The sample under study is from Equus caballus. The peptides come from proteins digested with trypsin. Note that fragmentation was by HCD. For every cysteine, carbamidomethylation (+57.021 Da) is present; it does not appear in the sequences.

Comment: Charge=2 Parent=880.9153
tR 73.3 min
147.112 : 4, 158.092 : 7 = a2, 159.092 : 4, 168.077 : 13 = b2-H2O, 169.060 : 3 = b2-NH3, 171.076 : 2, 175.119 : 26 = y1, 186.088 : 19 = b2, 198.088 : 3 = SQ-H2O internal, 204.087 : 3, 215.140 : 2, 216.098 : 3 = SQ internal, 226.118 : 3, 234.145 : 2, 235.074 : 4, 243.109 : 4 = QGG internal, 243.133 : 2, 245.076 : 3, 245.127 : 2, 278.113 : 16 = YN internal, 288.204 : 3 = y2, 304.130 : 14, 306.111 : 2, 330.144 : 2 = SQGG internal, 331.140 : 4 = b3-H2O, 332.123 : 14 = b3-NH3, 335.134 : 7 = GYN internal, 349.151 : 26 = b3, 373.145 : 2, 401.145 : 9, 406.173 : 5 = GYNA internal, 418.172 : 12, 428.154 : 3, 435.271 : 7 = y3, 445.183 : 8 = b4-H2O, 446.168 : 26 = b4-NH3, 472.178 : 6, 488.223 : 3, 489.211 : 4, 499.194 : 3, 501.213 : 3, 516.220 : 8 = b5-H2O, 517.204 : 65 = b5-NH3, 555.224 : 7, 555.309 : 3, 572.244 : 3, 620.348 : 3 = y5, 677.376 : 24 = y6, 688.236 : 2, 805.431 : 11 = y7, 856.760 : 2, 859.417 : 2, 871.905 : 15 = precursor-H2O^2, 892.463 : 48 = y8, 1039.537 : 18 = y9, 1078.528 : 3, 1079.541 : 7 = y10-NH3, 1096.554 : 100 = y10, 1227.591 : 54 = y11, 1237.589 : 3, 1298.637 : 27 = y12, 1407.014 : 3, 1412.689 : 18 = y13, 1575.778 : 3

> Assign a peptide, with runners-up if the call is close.
QGYNAMGFSQGGQFLR [high, 99%]

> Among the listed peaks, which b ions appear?
b2 and b3.

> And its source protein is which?
Palmitoyl-protein thioesterase 1 (PPT1, A0A3Q2HPS3), residues 107 to 122.